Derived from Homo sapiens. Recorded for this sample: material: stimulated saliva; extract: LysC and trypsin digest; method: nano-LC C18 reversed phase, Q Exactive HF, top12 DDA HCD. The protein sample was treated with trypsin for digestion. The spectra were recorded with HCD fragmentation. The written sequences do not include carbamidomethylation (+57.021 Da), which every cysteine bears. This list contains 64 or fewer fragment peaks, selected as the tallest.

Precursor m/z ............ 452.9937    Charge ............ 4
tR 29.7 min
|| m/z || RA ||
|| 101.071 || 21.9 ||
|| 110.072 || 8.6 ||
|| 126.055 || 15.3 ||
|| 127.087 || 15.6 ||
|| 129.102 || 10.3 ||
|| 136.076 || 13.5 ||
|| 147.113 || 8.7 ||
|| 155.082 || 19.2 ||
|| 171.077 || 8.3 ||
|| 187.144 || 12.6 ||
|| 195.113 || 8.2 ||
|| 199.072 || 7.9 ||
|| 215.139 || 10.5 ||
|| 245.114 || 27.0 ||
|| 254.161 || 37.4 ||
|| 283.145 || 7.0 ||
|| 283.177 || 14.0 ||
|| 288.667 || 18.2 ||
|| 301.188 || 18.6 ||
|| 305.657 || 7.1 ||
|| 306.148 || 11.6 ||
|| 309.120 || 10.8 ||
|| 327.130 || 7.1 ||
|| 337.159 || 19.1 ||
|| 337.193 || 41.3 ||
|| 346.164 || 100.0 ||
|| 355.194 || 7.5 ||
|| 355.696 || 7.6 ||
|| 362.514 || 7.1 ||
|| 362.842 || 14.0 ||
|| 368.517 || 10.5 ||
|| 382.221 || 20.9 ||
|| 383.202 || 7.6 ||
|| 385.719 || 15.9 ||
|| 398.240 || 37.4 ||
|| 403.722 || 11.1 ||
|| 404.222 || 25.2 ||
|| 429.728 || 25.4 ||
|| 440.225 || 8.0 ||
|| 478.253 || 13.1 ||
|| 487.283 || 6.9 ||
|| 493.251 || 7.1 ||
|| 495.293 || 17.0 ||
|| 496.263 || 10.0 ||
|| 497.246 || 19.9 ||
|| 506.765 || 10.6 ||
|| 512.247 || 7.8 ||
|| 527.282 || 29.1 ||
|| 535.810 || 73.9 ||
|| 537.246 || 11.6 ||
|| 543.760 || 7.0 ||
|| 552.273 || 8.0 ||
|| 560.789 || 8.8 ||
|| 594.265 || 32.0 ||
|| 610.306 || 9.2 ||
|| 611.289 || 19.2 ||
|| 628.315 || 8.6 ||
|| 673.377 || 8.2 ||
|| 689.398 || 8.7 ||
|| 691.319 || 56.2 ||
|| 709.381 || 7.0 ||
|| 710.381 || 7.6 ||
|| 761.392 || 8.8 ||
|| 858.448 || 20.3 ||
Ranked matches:
#1 RPQ[Deamidated]GGNQPQRPPPPPGK 80%
#2 RPQGGN[Deamidated]QPQRPPPPPGK 15%
The doubt is over which residue is modified.
Protein: Basic salivary proline-rich protein 4 (PRB4, P10163) | Residues: 40-56 | Taxon: Homo sapiens | Neutral mass: 1807.946 Da
Ion assignments for the first candidate: 101.071 (Imm-Q), 129.102 (y1-H2O), 147.113 (y1), 254.161 (b2), 283.177 (y3-H2O), 301.188 (y3), 306.148 (b6²⁺), 382.221 (internal PQR), 383.202 (b3), 398.240 (y4), 440.225 (b4), 487.283 (y9²⁺), 495.293 (y5), 497.246 (b5), 535.810 (y10²⁺), 552.273 (b10-NH3²⁺), 560.789 (b10²⁺), 594.265 (b6-NH3), 611.289 (b6), 673.377 (internal PQRPPP), 689.398 (y7)